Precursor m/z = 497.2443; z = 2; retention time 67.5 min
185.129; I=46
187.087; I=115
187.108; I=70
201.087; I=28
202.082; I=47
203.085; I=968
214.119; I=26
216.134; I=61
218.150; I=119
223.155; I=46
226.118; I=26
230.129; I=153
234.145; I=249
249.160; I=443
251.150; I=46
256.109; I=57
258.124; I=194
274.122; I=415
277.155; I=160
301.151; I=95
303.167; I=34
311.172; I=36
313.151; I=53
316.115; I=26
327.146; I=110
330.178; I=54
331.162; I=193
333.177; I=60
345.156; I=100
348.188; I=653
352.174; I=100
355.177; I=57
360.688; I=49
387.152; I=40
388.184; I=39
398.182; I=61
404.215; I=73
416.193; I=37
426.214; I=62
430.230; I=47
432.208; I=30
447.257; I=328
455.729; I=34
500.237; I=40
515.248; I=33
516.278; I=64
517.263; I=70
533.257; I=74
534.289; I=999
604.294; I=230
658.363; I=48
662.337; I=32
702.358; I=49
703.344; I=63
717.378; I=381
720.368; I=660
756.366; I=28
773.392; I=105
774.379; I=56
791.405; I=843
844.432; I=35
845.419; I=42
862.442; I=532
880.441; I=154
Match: MAAWSVNSK
Conf.: 99%
Competing matches: none
Modified residues: none
Molecular formula: C43H68N12O13S
Calculated monoisotopic mass: 992.4750 Da
Error: -0.9 ppm
Matched intensity: 74%
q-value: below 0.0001
From protein: Isocitrate dehydrogenase [NADP] (icd, Q8KFH5)
Residues: 163-171
Observed mass: 992.474 Da
Order taken from the database: S8-K9
Identified fragments:
| m/z | ion |
|---|---|
| 187.108 | internal SV |
| 202.082 | internal NS |
| 203.085 | b(2) |
| 214.119 | internal VN |
| 216.134 | y(2)-H2O |
| 230.129 | internal AW-CO |
| 234.145 | y(2) |
| 256.109 | b(3)-H2O |
| 258.124 | internal AW |
| 274.122 | b(3) |
| 301.151 | internal SVN |
| 327.146 | internal AWS-H2O |
| 330.178 | y(3)-H2O |
| 331.162 | y(3)-NH3 |
| 345.156 | internal AWS |
| 348.188 | y(3) |
| 352.174 | y(6)-NH3 2+ |
| 360.688 | y(6) 2+ |
| 388.184 | internal SVNS |
| 416.193 | internal AAWS |
| 430.230 | y(4)-NH3 |
| 447.257 | y(4) |
| 516.278 | y(5)-H2O |
| 517.263 | y(5)-NH3 |
| 534.289 | y(5) |
| 702.358 | y(6)-H2O |
| 703.344 | y(6)-NH3 |
| 720.368 | y(6) |
| 773.392 | y(7)-H2O |
| 774.379 | y(7)-NH3 |
| 791.405 | y(7) |
| 844.432 | y(8)-H2O |
| 845.419 | y(8)-NH3 |
| 862.442 | y(8) |
Looks chimeric with: IYLAEADAK, 2+, precursor 497.27. Ions: y(2) 218.150, b(2) 277.155, y(3) 333.177, y(4) 404.215, y(5) 533.257, y(6) 604.294, y(7) 717.378, y(8) 880.441

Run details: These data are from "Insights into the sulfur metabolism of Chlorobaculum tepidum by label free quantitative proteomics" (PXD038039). The biological material was derived from Chlorobaculum tepidum TLS. Recorded for this sample: material: whole cell lysate; time: 20 hours post incubation. Cleavage enzyme: trypsin. Fragmented using HCD.